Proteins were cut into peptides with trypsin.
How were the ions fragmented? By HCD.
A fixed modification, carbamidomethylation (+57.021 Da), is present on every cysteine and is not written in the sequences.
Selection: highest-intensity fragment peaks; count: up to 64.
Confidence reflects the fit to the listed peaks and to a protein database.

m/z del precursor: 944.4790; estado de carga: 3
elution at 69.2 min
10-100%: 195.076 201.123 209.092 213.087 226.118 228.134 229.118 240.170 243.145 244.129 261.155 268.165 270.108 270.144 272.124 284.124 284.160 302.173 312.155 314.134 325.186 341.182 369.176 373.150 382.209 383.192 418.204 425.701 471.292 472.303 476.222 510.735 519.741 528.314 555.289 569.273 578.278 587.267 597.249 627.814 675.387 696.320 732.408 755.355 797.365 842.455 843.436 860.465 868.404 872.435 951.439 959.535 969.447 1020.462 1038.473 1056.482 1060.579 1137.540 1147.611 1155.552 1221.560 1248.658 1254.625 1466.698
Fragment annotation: 261.155: y2+ | 471.292: y4+ | 528.314: y5+ | 675.387: y6+ | 732.408: y7+ | 860.465: y8+ | 959.535: y9+ | 1060.579: y10+ | 1147.611: y11+ | 1248.658: y12+ | 383.192: b4+ | 696.320: b7+ | 797.365: b8+ | 868.404: b9+ | 969.447: b10+ | 1056.482: b11+ | 1155.552: b12+ | 1254.625: b13+ | 243.145: y2-H2O+ | 244.129: y2-NH3+ | 843.436: y8-NH3+ | 951.439: b10-H2O+ | 1038.473: b11-H2O+ | 1137.540: b12-H2O+ | 1466.698: b15-H2O+ | 201.123: internal TV | 228.134: internal VQ | 229.118: internal VE | 268.165: internal GPI | 284.124: internal PGE | 284.160: internal TVT-H2O | 302.173: internal TVT | 314.134: internal PTD | 325.186: internal PIN | 382.209: internal GPIN | 587.267: internal PTDTAT | 597.249: internal PGEPTD
Candidate sequences:
- VPGEPTDTATSVVETVTSTVQGFGPINK (prob. 95%)
PTMs: none; Elemental formula: C123H199N31O45; Mass error: -3.0 ppm; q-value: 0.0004; Neutral mass: 2830.415 Da; Order not shown by the fragments: V1-E4, P5-D7, E14-V16, P25-I26, N27-K28